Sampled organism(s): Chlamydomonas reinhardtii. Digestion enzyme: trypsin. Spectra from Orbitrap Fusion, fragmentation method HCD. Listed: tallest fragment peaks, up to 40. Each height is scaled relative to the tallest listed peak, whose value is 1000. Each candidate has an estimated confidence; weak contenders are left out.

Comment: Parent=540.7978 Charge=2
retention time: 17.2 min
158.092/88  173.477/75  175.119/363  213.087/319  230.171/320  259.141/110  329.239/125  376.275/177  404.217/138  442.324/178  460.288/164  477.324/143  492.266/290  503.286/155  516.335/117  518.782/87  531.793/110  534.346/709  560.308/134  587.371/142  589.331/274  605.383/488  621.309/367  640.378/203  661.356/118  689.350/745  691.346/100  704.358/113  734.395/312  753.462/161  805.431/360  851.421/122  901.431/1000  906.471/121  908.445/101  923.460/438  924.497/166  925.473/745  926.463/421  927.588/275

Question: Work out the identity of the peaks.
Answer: 175.119 (y(1) +R), 460.288 (y(4) +LAT), 589.331 (y(5) +E), 704.358 (y(6) +D), 492.266 (b(2) +[TMT6plex]-FD), 621.309 (b(3) +E), 734.395 (b(4) +L), 805.431 (b(5) +A), 906.471 (b(6) +T), 158.092 (y(1)-NH3), 259.141 (y(2)-NH3), 531.793 (precursor-H2O^2+), 230.171 (cleaved tag)

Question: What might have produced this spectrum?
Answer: {"[TMT6plex]-FDELATR": 0.99}

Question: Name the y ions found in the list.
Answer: y1, y4, y5 and y6.

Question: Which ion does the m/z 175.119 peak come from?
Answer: m/z 175.119: y(1), the last residue (R), charge 1+.

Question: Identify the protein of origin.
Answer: Uncharacterized protein (CHLRE_07g342200v5, A8ITN7), residues 370 to 376.